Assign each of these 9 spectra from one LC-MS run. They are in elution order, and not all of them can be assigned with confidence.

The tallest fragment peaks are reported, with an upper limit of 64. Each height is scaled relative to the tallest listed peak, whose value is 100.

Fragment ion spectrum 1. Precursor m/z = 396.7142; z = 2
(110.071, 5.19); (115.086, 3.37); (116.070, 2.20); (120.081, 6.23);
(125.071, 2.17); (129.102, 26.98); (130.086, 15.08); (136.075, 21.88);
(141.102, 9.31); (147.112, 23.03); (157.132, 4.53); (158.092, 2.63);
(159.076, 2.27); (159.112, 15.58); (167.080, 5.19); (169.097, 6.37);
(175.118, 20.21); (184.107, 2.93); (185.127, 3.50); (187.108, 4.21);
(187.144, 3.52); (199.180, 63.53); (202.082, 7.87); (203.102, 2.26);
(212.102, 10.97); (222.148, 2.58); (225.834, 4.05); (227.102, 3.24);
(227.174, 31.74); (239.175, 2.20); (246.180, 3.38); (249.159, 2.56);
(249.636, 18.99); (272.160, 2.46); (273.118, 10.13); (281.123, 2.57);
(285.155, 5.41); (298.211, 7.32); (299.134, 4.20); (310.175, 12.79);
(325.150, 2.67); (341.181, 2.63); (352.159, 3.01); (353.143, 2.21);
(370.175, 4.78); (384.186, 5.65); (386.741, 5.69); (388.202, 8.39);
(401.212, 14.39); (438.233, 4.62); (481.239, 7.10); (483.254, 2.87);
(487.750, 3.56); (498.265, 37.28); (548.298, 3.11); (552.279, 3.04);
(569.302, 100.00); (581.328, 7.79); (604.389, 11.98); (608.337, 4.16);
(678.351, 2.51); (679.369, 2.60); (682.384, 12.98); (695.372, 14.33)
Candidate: PNSAIYK
Est. probability: 99%
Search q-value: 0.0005
Source protein: Protein polybromo-1 (PBRM1, Q86U86)
Specificity: one end was not made by the enzyme
Ions assigned:
- y1-H2O, 129.102
- y1, 147.112
- imm Y, 136.075
- y1-NH3, 130.086
- y6, 695.372
- y2, 310.175
- b2, 212.102
- NSA internal, 273.118
- parent-NH3(2+), 388.202
- y5, 581.328
- b4, 370.175
- b3, 299.134
- b4-H2O, 352.159
- a2, 184.107
- b5, 483.254
- b3-H2O, 281.123
- y6-NH3, 678.351
- SAI internal, 272.160
- b4-NH3, 353.143

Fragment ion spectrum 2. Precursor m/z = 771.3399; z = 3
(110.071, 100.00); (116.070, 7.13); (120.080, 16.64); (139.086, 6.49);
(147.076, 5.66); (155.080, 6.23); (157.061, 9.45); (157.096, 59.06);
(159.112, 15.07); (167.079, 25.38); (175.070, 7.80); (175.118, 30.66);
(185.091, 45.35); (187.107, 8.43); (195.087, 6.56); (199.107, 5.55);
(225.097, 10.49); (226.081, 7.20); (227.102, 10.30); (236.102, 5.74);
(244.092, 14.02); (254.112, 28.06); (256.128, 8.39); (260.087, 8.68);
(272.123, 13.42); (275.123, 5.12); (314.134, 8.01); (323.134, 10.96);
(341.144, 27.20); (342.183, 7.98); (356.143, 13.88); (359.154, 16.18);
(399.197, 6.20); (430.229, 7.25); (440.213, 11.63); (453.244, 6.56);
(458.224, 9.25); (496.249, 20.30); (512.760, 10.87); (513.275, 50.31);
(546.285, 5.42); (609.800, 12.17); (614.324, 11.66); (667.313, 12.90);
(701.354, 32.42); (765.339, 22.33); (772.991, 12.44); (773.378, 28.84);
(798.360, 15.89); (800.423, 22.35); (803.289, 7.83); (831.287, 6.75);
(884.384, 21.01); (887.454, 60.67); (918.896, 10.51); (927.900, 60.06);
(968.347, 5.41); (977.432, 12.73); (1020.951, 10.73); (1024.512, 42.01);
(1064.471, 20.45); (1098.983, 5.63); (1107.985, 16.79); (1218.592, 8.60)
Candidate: PSSSVSGDFDDGHHSVSTPGPSR
Est. probability: 99%
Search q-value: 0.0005
Source protein: Protein polybromo-1 (PBRM1, Q86U86)
Specificity: one end was not made by the enzyme
Ions assigned:
- imm H, 110.071
- y9, 887.454
- y18(2+), 927.900
- a2, 157.096
- y5, 513.275
- b2, 185.091
- y10, 1024.512
- y7, 701.354
- y1, 175.118
- b3-H2O, 254.112
- b4-H2O, 341.144
- b2-H2O, 167.079
- y8, 800.423
- parent-H2O(3+), 765.339
- y17(2+), 884.384
- y21(2+), 1064.471
- y5-NH3, 496.249
- y22(2+), 1107.985
- imm F, 120.080
- b4, 359.154
- y15(2+), 798.360
- SV-CO internal, 159.112
- b3, 272.123
- y13(2+), 667.313
- y12(2+), 609.800
- y6, 614.324
- b5-H2O, 440.213
- y10(2+), 512.760
- y20(2+), 1020.951
- y18-H2O(2+), 918.896
- HS internal, 225.097
- SS-H2O internal, 157.061
- b5, 458.224
- SGD internal, 260.087
- y12, 1218.592
- SV internal, 187.107
- TPG internal, 256.128
- SS internal, 175.070
- a5, 430.229
- GH internal, 195.087
- PG internal, 155.080
- y4-NH3, 399.197
- SS-CO internal, 147.076
- y22-H2O(2+), 1098.983
- TP internal, 199.107
- HH internal, 275.123

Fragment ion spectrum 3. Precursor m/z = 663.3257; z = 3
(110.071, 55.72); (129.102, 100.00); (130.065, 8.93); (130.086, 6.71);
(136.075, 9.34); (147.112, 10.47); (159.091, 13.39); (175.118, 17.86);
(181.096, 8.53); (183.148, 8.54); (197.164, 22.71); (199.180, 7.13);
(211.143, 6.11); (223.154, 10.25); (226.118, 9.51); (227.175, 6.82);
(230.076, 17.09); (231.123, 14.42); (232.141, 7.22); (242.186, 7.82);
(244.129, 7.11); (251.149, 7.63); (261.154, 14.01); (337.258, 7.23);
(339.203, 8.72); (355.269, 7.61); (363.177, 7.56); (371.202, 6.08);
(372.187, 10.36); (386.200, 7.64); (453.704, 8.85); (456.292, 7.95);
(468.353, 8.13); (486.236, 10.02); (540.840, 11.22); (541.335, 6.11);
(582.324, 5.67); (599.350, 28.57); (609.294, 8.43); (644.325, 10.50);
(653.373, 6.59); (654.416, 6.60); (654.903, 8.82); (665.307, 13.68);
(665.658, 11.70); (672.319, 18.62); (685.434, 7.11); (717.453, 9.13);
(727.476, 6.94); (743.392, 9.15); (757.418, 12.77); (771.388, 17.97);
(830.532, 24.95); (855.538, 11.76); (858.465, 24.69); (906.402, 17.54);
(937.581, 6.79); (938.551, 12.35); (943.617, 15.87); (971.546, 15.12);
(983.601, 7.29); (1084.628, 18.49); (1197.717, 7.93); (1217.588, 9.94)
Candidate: RNSQWVPTLPNSSHHLD
Est. probability: 60%
Ions assigned:
- imm H, 110.071
- b5, 672.319
- b6, 771.388
- y8, 906.402
- imm W, 159.091
- a5, 644.325
- b4, 486.236
- y11, 1217.588
- a6, 743.392
- y8(2+), 453.704
- y11(2+), 609.294
- b6(2+), 386.200

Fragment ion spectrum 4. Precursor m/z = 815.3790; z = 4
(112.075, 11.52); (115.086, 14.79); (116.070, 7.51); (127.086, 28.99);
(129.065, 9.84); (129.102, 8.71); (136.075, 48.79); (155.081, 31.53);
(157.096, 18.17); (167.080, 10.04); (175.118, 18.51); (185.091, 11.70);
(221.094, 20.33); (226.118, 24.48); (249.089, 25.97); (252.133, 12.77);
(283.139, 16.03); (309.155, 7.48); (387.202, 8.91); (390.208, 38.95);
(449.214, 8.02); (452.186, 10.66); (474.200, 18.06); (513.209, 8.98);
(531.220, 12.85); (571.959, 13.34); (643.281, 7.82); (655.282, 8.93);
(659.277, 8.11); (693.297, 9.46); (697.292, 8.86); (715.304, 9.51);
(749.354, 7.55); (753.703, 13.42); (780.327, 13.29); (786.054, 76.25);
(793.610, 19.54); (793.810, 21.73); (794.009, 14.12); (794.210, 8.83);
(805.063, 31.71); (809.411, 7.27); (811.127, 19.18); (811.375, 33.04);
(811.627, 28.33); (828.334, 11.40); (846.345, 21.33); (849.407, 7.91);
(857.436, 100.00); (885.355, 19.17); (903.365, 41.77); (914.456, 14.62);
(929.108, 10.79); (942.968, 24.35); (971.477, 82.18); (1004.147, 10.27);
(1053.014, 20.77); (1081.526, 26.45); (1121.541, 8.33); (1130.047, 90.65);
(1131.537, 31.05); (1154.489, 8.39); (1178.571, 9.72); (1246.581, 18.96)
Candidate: M[Oxidation]TPQGPSMGPPGYGGNPSVR[Dimethyl]PGLAQSGMDQSR
Est. probability: 85%
Source protein: SWI/SNF-related matrix-associated actin-dependent regulator of chromatin subfamily D member 1 (SMARCD1, Q96GM5)
Ions assigned:
- y16(2+), 857.436
- y22(2+), 1130.047
- y19(2+), 971.477
- y23(3+), 786.054
- imm Y, 136.075
- b9, 903.365
- y3, 390.208
- parent-NH3(4+)+i, 811.375
- y24(3+), 805.063
- GP internal, 155.081
- GP-CO internal, 127.086
- parent-NH3(4+)+2i, 811.627
- y21(2+), 1081.526
- b2, 249.089
- PQ internal, 226.118
- y18(2+), 942.968
- b8, 846.345
- y20(2+), 1053.014
- a2, 221.094
- parent-NH3(4+), 811.127
- b9-H2O, 885.355
- y12, 1246.581
- y1, 175.118
- b4, 474.200
- PQG internal, 283.139
- y17(2+), 914.456
- y22(3+), 753.703
- y16(3+), 571.959
- y7, 780.327
- b5, 531.220
- GPP internal, 252.133
- b2-CH4SO, 185.091
- b8-H2O, 828.334
- y28(3+), 929.108
- y30(3+), 1004.147
- y23(2+), 1178.571
- b7, 715.304
- y6, 693.297
- b5-H2O, 513.209
- b7-H2O, 697.292
- b12, 1154.489
- y22-NH3(2+), 1121.541
- GPPG internal, 309.155

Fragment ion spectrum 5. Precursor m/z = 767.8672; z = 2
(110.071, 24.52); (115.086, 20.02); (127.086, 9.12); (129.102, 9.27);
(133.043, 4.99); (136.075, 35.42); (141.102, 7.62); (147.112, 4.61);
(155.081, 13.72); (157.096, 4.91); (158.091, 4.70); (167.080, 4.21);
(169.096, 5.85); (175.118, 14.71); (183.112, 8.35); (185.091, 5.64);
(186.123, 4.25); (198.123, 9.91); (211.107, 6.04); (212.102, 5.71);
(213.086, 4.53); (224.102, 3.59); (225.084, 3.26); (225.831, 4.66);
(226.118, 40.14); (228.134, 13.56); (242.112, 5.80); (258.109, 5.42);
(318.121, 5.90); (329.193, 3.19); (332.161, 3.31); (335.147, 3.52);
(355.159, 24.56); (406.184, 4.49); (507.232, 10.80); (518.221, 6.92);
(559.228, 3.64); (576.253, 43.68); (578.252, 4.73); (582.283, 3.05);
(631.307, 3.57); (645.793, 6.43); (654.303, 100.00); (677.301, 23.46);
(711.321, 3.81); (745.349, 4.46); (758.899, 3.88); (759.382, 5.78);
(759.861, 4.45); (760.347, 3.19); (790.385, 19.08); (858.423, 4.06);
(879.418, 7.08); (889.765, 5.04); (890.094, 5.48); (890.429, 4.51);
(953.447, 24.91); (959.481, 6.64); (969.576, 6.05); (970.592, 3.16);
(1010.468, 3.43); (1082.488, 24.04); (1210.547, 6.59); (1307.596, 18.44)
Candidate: LNPQEYLTS[Dehydrated]TAC[Carbamidomethyl]R
Est. probability: 85%
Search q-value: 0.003
Ions assigned:
- y11(2+), 654.303
- y5, 576.253
- PQ internal, 226.118
- imm Y, 136.075
- y8, 953.447
- PQE internal, 355.159
- y9, 1082.488
- y6, 677.301
- y7, 790.385
- y11, 1307.596
- y1, 175.118
- b2, 228.134
- y4, 507.232
- PQ-CO internal, 198.123
- PQEY internal, 518.221
- b8, 959.481
- y10, 1210.547
- y11-NH3(2+), 645.793
- b2-NH3, 211.107
- y2-NH3, 318.121
- S[Dehydrated]TA internal, 242.112
- NP internal, 212.102
- QE internal, 258.109
- imm C(cam), 133.043
- y1-NH3, 158.091
- y3, 406.184
- b6, 745.349
- y12(2+), 711.321
- y5-NH3, 559.228
- S[Dehydrated]TA-H2O internal, 224.102
- PQEYL internal, 631.307
- y2, 335.147
- b5, 582.283

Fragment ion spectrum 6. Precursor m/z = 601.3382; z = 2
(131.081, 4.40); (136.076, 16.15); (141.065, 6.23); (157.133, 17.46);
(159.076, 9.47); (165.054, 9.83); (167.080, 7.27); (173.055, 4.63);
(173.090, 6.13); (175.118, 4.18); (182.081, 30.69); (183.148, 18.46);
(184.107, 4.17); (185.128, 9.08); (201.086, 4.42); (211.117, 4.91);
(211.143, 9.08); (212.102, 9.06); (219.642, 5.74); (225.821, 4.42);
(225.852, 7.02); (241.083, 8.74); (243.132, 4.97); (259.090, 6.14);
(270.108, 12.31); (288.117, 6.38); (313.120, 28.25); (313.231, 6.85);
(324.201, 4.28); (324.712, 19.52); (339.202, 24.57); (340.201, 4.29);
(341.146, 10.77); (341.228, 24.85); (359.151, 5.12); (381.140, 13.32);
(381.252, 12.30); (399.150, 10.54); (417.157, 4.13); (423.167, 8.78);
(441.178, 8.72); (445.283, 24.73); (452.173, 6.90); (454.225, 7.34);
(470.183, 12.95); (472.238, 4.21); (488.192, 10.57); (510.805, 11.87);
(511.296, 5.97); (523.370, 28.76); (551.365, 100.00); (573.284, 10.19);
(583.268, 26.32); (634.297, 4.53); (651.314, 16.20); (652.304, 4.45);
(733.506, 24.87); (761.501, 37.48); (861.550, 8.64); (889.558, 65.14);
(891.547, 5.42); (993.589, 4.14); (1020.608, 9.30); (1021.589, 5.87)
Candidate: RAIPLPIQMY
Est. probability: 99%
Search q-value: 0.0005
Source protein: AT-rich interactive domain-containing protein 2 (ARID2, Q68CP9)
Specificity: one end was not made by the enzyme
Ions assigned:
- b5, 551.365
- b8, 889.558
- b7, 761.501
- y1, 182.081
- a5, 523.370
- y2, 313.120
- a7, 733.506
- b3, 341.228
- b8(2+), 445.283
- PIQ internal, 339.202
- b6(2+), 324.712
- IP-CO internal, 183.148
- AI-CO internal, 157.133
- y5, 651.314
- imm Y, 136.076
- b7(2+), 381.252
- b9(2+), 510.805
- AI internal, 185.128
- IP internal, 211.143
- y3-H2O, 423.167
- y3, 441.178
- a3, 313.231
- b2-NH3, 211.117
- b3-NH3, 324.201

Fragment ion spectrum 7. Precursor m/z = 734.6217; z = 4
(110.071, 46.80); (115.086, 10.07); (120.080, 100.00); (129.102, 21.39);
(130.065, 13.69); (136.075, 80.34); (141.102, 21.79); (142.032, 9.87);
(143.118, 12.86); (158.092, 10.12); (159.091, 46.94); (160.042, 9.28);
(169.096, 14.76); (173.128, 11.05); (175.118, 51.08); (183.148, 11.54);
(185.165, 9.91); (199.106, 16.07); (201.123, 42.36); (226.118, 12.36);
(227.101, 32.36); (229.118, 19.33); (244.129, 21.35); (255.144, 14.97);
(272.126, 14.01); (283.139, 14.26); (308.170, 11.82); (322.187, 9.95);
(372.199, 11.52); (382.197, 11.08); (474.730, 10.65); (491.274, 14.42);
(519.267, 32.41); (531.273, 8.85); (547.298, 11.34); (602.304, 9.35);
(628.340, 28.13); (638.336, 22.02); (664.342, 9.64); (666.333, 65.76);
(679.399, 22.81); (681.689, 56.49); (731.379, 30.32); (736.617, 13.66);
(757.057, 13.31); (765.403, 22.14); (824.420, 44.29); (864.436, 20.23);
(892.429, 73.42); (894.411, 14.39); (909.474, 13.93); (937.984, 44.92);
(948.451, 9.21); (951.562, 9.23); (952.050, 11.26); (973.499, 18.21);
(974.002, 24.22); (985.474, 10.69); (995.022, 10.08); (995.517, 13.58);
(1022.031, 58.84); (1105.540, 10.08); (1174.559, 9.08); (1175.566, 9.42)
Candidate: RSQFFPEPAGGLWSIRPQN[Deamidated]GWSFIR picked at isotope +1
Est. probability: 85%
Source protein: Chromatin-remodeling ATPase INO80 (INO80, Q9ULG1)
Ions assigned:
- imm F, 120.080
- b7, 892.429
- b5, 666.333
- y18(2+), 1022.031
- y18(3+), 681.689
- y1, 175.118
- imm W, 159.091
- y16(2+), 937.984
- y13(2+), 824.420
- SI internal, 201.123
- b4, 519.267
- PE internal, 227.101
- y12(2+), 731.379
- y17(2+)+i, 974.002
- y6, 765.403
- a5, 638.336
- PA-CO internal, 141.102
- a7, 864.436
- y17(2+), 973.499
- PE-CO internal, 199.106
- PA internal, 169.096
- a4, 491.274
- PAGG internal, 283.139
- y15(2+), 909.474
- y20(3+), 757.057
- PQ internal, 226.118
- b3, 372.199
- b6(2+), 382.197
- SI-CO internal, 173.128
- y1-NH3, 158.092
- y9, 1105.540
- b11+i, 1175.566
- b11, 1174.559

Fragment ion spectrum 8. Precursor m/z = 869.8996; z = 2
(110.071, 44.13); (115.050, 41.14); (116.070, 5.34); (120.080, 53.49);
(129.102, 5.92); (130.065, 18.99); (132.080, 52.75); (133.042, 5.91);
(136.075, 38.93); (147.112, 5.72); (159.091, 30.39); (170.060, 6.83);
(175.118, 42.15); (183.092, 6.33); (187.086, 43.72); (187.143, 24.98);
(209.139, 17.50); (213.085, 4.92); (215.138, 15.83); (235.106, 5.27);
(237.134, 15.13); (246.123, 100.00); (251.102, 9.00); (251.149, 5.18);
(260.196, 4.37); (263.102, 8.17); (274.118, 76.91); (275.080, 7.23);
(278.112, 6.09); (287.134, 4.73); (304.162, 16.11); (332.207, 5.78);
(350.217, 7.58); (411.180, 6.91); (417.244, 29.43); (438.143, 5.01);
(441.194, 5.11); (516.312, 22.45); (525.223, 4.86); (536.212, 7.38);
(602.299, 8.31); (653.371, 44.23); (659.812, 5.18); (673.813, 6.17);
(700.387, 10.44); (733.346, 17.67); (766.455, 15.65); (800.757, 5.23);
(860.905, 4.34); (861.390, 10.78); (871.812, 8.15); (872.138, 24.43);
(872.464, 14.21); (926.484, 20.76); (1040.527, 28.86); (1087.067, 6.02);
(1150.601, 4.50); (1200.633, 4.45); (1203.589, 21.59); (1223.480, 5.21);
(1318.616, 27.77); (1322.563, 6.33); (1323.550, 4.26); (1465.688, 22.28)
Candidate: SWFDYNC[Carbamidomethyl]IHVIER
Est. probability: 99%
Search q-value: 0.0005
Source protein: SWI/SNF complex subunit SMARCC1 (SMARCC1, Q92922)
Specificity: one end was not made by the enzyme
Ions assigned:
- a2, 246.123
- b2, 274.118
- imm F, 120.080
- y5, 653.371
- imm H, 110.071
- y1, 175.118
- imm Y, 136.075
- imm W, 159.091
- y3, 417.244
- y8, 1040.527
- y10, 1318.616
- y4, 516.312
- y11, 1465.688
- y9, 1203.589
- y7, 926.484
- y11(2+), 733.346
- HV-CO internal, 209.139
- y2, 304.162
- y6, 766.455
- HV internal, 237.134
- parent-NH3(2+), 861.390
- y9(2+), 602.299
- FD internal, 263.102
- IHV internal, 350.217
- b4, 536.212
- NC[Carbamidomethyl] internal, 275.080
- C[Carbamidomethyl]IH internal, 411.180
- b10, 1322.563
- YN internal, 278.112
- imm C(cam), 133.042
- FD-CO internal, 235.106
- b9, 1223.480
- IH internal, 251.149
- y10(2+), 659.812
- YNC[Carbamidomethyl] internal, 438.143
- NC[Carbamidomethyl]IH internal, 525.223
- y2-NH3, 287.134

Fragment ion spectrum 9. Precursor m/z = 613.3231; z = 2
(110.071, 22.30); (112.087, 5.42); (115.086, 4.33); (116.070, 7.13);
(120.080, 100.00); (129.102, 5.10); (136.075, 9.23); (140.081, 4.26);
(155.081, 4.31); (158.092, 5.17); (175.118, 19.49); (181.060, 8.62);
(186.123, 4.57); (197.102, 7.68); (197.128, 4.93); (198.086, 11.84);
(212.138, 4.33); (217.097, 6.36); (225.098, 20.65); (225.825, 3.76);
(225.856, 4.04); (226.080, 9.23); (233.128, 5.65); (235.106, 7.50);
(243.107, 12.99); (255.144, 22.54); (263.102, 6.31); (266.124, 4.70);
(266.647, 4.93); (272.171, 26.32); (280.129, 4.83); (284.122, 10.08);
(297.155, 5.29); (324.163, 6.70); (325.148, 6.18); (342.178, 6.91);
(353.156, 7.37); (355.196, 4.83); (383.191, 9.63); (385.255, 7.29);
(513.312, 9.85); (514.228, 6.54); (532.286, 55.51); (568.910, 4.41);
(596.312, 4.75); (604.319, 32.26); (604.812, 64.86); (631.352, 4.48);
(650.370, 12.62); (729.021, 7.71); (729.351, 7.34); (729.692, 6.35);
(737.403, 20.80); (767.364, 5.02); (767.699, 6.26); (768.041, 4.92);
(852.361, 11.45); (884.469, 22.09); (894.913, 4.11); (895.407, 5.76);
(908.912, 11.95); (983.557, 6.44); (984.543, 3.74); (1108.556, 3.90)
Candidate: QNVFSHQLPR
Est. probability: 99%
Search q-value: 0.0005
Specificity: one end was not made by the enzyme
Ions assigned:
- imm F, 120.080
- parent-NH3(2+), 604.812
- parent-H2O(2+), 604.319
- y2, 272.171
- y2-NH3, 255.144
- imm H, 110.071
- y7, 884.469
- y6, 737.403
- b2-H2O, 225.098
- y1, 175.118
- b2, 243.107
- y5, 650.370
- y4, 513.312
- b2-NH3, 226.080
- FS internal, 235.106
- SHQ internal, 353.156
- y3, 385.255
- b3, 342.178
- b3-H2O, 324.163
- FS-H2O internal, 217.097
- b3-NH3, 325.148
- imm R-NH3, 112.087
- y1-NH3, 158.092
- HQ internal, 266.124

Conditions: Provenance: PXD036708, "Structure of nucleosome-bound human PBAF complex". Sample: Homo sapiens. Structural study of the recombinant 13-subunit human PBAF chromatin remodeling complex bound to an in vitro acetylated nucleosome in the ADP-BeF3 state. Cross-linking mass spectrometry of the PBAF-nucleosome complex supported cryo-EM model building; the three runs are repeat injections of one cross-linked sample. Digestion: trypsin. Peptides were fragmented with HCD and the spectra were recorded on Q Exactive.